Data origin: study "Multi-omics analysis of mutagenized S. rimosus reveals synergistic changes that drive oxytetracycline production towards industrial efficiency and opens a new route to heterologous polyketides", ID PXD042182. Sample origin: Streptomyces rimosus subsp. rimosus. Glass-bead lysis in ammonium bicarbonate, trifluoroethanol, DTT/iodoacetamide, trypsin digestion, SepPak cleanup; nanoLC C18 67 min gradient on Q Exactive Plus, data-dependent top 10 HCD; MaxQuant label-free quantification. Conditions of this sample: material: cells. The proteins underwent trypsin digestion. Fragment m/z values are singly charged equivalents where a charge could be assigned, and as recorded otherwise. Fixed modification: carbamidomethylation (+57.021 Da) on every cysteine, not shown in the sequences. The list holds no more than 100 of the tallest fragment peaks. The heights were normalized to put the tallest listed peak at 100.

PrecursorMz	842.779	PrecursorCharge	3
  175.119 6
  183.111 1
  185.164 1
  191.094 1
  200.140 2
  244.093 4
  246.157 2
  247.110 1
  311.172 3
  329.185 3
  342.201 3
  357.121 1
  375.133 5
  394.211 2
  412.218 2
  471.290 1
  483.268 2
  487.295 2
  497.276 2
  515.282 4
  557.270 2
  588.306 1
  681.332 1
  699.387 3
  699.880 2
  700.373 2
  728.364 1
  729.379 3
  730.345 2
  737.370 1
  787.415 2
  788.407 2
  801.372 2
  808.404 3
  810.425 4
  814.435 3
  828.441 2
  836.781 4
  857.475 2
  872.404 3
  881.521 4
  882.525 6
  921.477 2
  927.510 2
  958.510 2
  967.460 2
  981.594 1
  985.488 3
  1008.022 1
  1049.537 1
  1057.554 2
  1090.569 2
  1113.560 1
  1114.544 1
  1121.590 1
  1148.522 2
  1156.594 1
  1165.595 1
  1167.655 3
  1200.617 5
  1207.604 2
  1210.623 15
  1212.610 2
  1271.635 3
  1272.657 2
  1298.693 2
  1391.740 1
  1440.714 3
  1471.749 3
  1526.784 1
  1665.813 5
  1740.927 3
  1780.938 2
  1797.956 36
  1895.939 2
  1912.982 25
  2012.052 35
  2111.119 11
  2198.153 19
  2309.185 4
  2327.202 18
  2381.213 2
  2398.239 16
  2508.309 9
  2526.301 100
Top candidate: KAESVVDGLTEVMPGRPTPLHHR
Match confidence: 0.99
Mods: none
Molecular formula: C109H180N34O33S
Calculated monoisotopic mass: 2525.3173 Da
Explained intensity: 50%
From protein: Ferritin-like domain-containing protein (SRIMR7_27815, A0ABY3Z868)
Protein positions: 151-173
Species: Streptomyces rimosus
Order not shown by the fragments: T10-E11, P14-R16, P17-H22
Peak identities:
- y1, 175.119
- b2-17, 183.111
- b2, 200.140
- b3-18, 311.172
- b3, 329.185
- b5-18, 497.276
- b5, 515.282
- y12(2+), 699.387
- b7, 729.379
- y14(2+), 814.435
- parent-18(3+), 836.781
- y7, 857.475
- y20-18(2+), 1090.569
- y10, 1167.655
- b12-18, 1210.623
- y11, 1298.693
- y15, 1740.927
- y16-17, 1780.938
- y16, 1797.956
- y17, 1912.982
- y18, 2012.052
- y19, 2111.119
- y20, 2198.153
- y21-18, 2309.185
- y21, 2327.202
- y22-17, 2381.213
- y22, 2398.239